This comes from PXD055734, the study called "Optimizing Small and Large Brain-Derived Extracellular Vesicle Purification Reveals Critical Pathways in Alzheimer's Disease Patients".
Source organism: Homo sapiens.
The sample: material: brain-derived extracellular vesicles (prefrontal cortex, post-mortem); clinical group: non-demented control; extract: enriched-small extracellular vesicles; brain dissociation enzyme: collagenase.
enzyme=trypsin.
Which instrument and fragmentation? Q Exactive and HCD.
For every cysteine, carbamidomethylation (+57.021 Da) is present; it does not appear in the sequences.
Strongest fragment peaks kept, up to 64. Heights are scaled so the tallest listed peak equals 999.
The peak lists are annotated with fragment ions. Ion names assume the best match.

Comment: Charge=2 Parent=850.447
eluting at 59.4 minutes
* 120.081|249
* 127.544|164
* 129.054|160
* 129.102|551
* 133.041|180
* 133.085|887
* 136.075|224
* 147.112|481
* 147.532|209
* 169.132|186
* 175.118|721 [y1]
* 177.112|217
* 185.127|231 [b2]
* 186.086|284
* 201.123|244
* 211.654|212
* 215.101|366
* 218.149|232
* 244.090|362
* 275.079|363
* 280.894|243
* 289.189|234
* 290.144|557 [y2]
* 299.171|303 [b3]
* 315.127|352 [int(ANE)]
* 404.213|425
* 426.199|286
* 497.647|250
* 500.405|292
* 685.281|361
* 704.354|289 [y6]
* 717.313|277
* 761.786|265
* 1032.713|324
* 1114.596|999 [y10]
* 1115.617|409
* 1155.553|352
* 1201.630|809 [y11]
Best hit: LANEASPLTVSVIDDR [0.90]
Monoisotopic mass: 1698.8788 Da | Backbone bonds with an ion: 7 of 15 | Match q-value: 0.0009 | Protein: V-type proton ATPase subunit d 1 (ATP6V0D1, P61421) | Position in protein: 58-73 | Organism: Homo sapiens